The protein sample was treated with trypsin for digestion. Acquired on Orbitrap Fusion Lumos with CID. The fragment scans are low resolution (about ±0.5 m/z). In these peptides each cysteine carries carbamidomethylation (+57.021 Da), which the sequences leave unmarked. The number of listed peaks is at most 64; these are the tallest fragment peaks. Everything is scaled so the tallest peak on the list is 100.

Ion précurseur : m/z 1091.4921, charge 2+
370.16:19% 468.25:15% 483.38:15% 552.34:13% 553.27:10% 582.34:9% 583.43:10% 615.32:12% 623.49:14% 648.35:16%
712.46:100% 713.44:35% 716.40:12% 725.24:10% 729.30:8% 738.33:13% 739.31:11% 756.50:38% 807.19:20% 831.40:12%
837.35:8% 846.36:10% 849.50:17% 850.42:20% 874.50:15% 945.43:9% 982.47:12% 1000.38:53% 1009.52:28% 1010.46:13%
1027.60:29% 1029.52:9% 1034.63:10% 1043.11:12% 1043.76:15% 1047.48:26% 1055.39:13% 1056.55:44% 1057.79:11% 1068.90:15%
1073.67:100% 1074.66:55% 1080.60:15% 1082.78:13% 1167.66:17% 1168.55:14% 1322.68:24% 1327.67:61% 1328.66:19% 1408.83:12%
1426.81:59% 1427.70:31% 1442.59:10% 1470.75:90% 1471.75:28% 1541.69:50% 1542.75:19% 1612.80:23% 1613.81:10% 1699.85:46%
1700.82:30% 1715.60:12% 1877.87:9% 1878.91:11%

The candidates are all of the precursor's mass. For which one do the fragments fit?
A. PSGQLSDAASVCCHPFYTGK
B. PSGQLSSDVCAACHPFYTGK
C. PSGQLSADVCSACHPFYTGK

Answer: C

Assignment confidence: 99%
Ion assignments: 468.25 (y4) | 615.32 (y5) | 712.46 (y6) | 849.50 (y7) | 1009.52 (y8) | 1080.60 (y9) | 1167.66 (y10) | 1327.67 (y11) | 1426.81 (y12) | 1541.69 (y13) | 1612.80 (y14) | 807.19 (y14++) | 1699.85 (y15) | 850.42 (y15++) | 1043.11 (y19++) | 370.16 (b4) | 483.38 (b5) | 756.50 (b8) | 1470.75 (b14) | 1877.87 (b17) | 552.34 (b6-H2O) | 623.49 (b7-H2O) | 1082.78 (p-H2O++) | 713.44 (y6 iso1) | 1010.46 (y8 iso1) | 1168.55 (y10 iso1) | 1328.66 (y11 iso1) | 1427.70 (y12 iso1) | 1471.75 (b14 iso1) | 1542.75 (y13 iso1) | 1613.81 (y14 iso1) | 1700.82 (y15 iso1) | 1878.91 (b17 iso1)